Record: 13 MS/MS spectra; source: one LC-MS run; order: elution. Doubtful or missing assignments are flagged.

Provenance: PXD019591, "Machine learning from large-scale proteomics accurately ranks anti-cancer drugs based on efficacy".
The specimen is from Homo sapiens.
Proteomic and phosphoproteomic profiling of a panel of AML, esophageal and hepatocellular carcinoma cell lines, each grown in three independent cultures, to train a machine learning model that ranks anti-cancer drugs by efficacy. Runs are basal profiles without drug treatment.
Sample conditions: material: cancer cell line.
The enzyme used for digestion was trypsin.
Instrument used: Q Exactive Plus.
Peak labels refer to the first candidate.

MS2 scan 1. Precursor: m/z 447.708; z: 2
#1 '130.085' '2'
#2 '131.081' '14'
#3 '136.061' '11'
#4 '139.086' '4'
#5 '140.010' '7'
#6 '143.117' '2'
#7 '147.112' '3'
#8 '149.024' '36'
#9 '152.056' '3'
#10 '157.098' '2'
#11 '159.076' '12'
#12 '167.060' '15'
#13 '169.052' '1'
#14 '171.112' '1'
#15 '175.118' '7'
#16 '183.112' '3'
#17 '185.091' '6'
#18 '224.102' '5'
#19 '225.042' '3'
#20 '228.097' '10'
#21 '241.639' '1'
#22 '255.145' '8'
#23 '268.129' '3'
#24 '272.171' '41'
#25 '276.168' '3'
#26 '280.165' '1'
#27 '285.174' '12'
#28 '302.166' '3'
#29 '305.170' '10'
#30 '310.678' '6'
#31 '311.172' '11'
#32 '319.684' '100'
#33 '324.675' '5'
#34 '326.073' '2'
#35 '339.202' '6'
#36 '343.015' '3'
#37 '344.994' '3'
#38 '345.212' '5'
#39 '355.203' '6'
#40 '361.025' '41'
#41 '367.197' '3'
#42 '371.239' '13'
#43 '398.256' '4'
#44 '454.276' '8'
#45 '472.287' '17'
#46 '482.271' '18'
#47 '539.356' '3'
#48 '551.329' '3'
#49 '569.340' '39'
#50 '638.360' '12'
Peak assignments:
175.118 → y1
272.171 → y2
371.239 → y3
472.287 → y4
569.340 → y5
285.174 → y5^2
159.076 → b2
326.073 → b3
255.145 → y2-NH3
454.276 → y4-H2O
551.329 → y5-H2O
276.168 → y5-H2O^2
638.360 → y6-H3PO4
319.684 → y6-H3PO4^2
355.203 → y7-H3PO4^2
228.097 → b3-H3PO4
131.081 → a2
Possible sequences:
- SAS(ph)PTVPR, probability 99%

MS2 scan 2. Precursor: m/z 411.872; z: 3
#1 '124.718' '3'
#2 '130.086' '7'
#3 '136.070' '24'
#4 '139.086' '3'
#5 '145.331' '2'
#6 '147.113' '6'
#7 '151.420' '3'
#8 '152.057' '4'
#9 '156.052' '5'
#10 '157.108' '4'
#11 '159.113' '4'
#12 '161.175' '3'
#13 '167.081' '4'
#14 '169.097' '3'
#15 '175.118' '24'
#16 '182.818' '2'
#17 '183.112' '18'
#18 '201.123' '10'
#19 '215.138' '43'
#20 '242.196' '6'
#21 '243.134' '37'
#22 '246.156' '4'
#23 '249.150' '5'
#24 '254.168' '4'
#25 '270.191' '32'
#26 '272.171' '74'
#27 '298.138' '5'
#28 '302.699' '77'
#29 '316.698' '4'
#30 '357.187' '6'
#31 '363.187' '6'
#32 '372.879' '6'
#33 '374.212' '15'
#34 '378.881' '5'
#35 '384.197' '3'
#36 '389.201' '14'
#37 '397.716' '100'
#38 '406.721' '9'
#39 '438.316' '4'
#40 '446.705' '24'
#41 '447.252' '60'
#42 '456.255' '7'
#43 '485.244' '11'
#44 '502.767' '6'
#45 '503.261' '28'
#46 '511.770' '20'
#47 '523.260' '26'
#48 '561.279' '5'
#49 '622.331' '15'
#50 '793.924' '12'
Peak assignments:
175.118 → y1
272.171 → y2
298.138 → y4^2
446.705 → y7^2
243.134 → b2
157.108 → y1-H2O
249.150 → y4-H3PO4^2
397.716 → y7-H3PO4^2
447.252 → y8-H3PO4^2
511.770 → y9-H3PO4^2
215.138 → a2
169.097 → internal PA
357.187 → internal AER
Possible sequences:
- LEVPAERS(ph)PR, probability 99%

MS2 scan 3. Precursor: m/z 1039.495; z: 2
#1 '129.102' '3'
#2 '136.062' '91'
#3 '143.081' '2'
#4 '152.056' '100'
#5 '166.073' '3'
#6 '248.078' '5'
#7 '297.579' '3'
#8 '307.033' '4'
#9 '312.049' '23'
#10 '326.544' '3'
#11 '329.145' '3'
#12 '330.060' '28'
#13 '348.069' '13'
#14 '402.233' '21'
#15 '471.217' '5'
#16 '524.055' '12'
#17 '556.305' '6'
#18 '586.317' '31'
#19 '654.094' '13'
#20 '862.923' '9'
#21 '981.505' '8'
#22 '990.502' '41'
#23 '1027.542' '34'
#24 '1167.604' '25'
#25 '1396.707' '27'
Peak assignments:
402.233 → y4
586.317 → y6
1027.542 → y10
143.081 → b2
129.102 → y1-H2O
1167.604 → y12-H3PO4
1396.707 → y15-H3PO4
862.923 → y19-H3PO4^2
990.502 → precursor-H3PO4^2
329.145 → internal DGGV
Possible sequences:
- AALDGGVASAAS(ph)PESKPSPGTK, probability 85%

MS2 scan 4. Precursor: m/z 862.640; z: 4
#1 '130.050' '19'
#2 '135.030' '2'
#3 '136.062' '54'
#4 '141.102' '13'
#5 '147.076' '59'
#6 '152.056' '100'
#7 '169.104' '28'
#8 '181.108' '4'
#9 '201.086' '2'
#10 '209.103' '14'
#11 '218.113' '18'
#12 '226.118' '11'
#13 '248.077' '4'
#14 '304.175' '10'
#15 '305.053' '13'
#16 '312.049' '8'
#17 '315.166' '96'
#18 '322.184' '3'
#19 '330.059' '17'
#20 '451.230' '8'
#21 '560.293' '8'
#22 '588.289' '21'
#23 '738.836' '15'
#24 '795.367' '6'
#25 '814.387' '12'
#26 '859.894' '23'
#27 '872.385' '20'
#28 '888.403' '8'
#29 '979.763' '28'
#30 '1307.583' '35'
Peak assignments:
147.076 → y1
218.113 → y2
315.166 → y3
209.103 → b2
322.184 → b3
451.230 → b4
226.118 → b4^2
588.289 → b5
814.387 → b7
738.836 → b14^2
795.367 → b15^2
859.894 → b16^2
888.403 → b17^2
979.763 → b27^3
130.050 → y1-NH3
201.086 → y2-NH3
304.175 → b3-H2O
1307.583 → b25-H3PO4^2
181.108 → a2
560.293 → a5
Possible sequences:
- HALEHPEPGAEHNGLEGPNDSGRET(ph)PQPVPAQ, probability 70%
- HALEHPEPGAEHNGLEGPNDS(ph)GRETPQPVPAQ, probability 20%

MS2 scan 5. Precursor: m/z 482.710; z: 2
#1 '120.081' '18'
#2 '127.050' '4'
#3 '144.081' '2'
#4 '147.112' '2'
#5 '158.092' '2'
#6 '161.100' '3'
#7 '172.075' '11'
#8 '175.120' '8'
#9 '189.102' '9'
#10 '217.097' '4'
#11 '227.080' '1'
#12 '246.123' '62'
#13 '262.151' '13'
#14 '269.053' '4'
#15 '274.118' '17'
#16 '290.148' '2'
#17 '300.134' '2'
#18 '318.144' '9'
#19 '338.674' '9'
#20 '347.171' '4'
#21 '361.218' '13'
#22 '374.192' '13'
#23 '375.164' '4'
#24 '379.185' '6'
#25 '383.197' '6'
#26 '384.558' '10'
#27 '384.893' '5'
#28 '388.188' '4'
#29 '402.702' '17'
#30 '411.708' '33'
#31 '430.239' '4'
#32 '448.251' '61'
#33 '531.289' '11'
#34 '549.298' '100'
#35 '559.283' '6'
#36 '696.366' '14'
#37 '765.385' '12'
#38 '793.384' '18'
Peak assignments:
175.120 → y1
262.151 → y2
361.218 → y3
448.251 → y4
549.298 → y5
696.366 → y6
269.053 → b2
158.092 → y1-NH3
430.239 → y4-H2O
531.289 → y5-H2O
765.385 → y7-H3PO4
383.197 → y7-H3PO4^2
318.144 → b3-H3PO4
120.081 → immonium F
Possible sequences:
- TS(ph)FTSVSR, probability 95%

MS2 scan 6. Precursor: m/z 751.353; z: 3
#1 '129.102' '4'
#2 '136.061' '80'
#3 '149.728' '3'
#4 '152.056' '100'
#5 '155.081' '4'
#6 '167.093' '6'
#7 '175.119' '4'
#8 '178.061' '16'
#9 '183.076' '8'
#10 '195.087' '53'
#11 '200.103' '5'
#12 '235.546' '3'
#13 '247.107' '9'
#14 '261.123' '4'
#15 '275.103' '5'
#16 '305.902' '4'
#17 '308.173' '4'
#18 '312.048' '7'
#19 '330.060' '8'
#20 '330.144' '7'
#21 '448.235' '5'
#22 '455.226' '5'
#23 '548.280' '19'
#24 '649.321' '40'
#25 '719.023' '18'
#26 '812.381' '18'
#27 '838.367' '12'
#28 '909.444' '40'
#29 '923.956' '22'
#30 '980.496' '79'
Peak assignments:
175.119 → y1
548.280 → y5
649.321 → y6
812.381 → y7
909.444 → y8
455.226 → y8^2
195.087 → b2
308.173 → b3
923.956 → y17-H3PO4^2
980.496 → y18-H3PO4^2
167.093 → a2
200.103 → internal AQ
261.123 → internal PY
Possible sequences:
- GHLSRPEAQSLS(ph)PYTTSANR, probability 65%
- GHLSRPEAQS(ph)LSPYTTSANR, probability 15%
- GHLS(ph)RPEAQSLSPYTTSANR, probability 10%

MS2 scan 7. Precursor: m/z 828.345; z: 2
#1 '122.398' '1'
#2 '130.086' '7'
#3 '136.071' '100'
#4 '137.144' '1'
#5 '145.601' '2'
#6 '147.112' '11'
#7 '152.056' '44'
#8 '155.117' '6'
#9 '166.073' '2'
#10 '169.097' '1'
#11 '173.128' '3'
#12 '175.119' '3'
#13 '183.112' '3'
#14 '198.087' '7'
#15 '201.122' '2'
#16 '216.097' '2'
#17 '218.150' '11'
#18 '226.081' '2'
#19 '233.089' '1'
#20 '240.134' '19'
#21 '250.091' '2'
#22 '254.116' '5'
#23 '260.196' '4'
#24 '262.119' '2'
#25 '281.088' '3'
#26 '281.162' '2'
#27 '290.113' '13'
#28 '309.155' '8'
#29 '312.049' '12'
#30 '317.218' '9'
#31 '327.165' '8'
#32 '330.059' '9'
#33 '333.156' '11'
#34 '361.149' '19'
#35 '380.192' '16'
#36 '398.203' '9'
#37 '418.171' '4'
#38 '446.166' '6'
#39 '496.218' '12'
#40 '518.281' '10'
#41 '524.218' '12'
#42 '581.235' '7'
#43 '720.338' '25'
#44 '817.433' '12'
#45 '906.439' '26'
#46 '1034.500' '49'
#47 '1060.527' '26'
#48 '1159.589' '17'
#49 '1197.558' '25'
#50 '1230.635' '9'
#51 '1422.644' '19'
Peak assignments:
147.112 → y1
260.196 → y2
518.281 → y4
720.338 → y6
906.439 → y8
1034.500 → y10
1197.558 → y11
130.086 → y1-NH3
233.089 → b2-H3PO4
290.113 → b3-H3PO4
361.149 → b4-H3PO4
524.218 → b5-H3PO4
581.235 → b6-H3PO4
198.087 → internal GAS-H2O
216.097 → internal GAS
Possible sequences:
- YS(ph)GAYGASVSDEELK, probability 99%

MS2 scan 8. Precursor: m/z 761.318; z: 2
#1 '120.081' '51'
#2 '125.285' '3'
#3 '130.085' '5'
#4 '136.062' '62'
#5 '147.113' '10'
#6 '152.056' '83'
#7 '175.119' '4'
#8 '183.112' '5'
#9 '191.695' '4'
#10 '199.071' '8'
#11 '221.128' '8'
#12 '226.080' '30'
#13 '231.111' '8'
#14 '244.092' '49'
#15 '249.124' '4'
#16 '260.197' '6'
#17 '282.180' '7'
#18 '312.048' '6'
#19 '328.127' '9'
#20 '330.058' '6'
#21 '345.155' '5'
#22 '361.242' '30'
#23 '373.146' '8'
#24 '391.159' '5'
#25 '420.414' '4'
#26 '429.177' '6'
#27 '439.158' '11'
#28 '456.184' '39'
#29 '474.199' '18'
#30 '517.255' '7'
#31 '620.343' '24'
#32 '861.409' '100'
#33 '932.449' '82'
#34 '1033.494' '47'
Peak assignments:
147.113 → y1
260.197 → y2
361.242 → y3
620.343 → y5
244.092 → b2
391.159 → b3
130.085 → y1-NH3
861.409 → y8-H3PO4
932.449 → y9-H3PO4
1033.494 → y10-H3PO4
517.255 → y10-H3PO4^2
226.080 → b2-H2O
373.146 → b3-H2O
474.199 → b4-H2O
221.128 → internal FT-CO
231.111 → internal FT-H2O
249.124 → internal FT
120.081 → immonium F
Possible sequences:
- ENFTAGS(ph)DC(cam)VTLK, probability 99%

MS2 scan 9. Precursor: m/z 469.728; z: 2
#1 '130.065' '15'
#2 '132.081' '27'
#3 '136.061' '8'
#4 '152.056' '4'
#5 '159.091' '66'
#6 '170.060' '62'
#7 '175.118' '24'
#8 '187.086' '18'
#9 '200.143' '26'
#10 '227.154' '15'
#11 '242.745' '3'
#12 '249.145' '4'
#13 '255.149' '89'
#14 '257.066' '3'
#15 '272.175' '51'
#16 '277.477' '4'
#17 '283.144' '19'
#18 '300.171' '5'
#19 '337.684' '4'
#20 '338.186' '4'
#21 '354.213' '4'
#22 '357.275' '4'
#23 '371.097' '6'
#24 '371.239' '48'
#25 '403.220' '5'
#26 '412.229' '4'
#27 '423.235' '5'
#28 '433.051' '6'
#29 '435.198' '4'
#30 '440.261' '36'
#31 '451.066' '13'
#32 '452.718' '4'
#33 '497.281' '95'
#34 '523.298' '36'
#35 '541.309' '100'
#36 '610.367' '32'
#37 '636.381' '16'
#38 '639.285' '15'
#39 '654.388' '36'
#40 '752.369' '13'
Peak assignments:
175.118 → y1
371.239 → y3
639.285 → y5
752.369 → y6
300.171 → b2
354.213 → y3-NH3
440.261 → y4-H3PO4
541.309 → y5-H3PO4
654.388 → y6-H3PO4
272.175 → a2
159.091 → immonium W
Possible sequences:
- WLTS(ph)PVR, probability 98%

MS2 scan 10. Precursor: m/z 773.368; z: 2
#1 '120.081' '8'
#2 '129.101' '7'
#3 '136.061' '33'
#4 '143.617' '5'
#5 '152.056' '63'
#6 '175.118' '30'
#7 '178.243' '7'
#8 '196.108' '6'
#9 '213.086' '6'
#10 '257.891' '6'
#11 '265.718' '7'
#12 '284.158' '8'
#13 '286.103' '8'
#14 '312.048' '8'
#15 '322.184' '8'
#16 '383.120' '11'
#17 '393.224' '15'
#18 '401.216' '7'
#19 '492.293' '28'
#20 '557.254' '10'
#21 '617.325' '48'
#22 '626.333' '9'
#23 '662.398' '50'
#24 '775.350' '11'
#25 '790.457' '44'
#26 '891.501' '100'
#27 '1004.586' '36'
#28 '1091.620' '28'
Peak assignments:
175.118 → y1
322.184 → y2
393.224 → y3
492.293 → y4
662.398 → y6
790.457 → y7
891.501 → y8
1004.586 → y9
1091.620 → y10
557.254 → b6-H3PO4
120.081 → immonium F
Possible sequences:
- AS(ph)DTSLTQGIVAFR, probability 80%
- ASDT(ph)SLTQGIVAFR, probability 20%

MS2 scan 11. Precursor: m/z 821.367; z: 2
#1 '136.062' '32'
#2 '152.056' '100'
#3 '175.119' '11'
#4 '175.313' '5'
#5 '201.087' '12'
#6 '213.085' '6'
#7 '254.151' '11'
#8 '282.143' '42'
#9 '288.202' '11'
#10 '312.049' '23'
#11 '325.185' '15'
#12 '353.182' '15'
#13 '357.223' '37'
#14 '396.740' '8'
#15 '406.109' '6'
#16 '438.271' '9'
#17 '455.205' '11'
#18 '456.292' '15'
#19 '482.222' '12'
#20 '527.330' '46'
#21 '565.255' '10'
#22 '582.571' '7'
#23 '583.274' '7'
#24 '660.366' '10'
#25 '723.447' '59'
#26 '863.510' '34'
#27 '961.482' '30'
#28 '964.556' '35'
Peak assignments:
175.119 → y1
288.202 → y2
455.205 → y3
282.143 → b3
353.182 → b4
482.222 → b5
583.274 → b6
357.223 → y3-H3PO4
456.292 → y4-H3PO4
527.330 → y5-H3PO4
723.447 → y7-H3PO4
961.482 → y9-H3PO4
565.255 → b6-H2O
254.151 → a3
325.185 → a4
201.087 → internal AE
Possible sequences:
- (pyro)-QGLAETAS(ph)PVAVS(ph)LR, probability 99%

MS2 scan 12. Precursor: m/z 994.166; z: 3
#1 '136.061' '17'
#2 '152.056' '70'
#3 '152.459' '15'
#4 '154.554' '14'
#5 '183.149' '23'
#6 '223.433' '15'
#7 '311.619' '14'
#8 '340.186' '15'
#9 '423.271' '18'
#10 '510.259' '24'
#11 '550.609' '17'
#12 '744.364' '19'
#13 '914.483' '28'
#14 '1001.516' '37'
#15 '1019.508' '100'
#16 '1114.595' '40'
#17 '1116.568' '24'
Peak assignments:
914.483 → y8
1001.516 → y9
1114.595 → y10
1019.508 → b9
510.259 → b9^2
1116.568 → b10
744.364 → b13^2
340.186 → internal PIE
Possible sequences:
- ISLHPIEDNPIEEIS(ph)VLSPEDLEAIK, probability 60%

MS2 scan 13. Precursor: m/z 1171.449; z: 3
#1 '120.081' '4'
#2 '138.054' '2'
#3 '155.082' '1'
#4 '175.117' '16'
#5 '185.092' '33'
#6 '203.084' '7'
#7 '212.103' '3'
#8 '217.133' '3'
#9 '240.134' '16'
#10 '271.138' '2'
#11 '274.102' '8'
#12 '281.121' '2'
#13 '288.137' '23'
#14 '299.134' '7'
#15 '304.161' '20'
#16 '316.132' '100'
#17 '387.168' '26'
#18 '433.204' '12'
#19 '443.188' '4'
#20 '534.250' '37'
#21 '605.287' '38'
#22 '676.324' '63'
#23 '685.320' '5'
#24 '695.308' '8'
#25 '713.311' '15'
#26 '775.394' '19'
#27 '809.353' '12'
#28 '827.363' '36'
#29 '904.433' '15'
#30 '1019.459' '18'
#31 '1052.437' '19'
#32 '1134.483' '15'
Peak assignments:
175.117 → y1
304.161 → y2
433.204 → y3
534.250 → y4
605.287 → y5
676.324 → y6
775.394 → y7
904.433 → y8
1019.459 → y9
1134.483 → y10
185.092 → b2
316.132 → b3
387.168 → b4
288.137 → a3
155.082 → internal PG
203.084 → internal AM
212.103 → internal NP
271.138 → internal GVN
120.081 → immonium F
Possible sequences:
- (ac)-AAMAPGGS(ph)GSGGGVNPFLSDS(ph)DEDDDEVAATEER, probability 25%
- (ac)-AAMAPGGS(ph)GSGGGVNPFLS(ph)DSDEDDDEVAATEER, probability 20%
- (ac)-AAMAPGGSGS(ph)GGGVNPFLSDS(ph)DEDDDEVAATEER, probability 15%
- (ac)-AAMAPGGSGS(ph)GGGVNPFLS(ph)DSDEDDDEVAATEER, probability 15%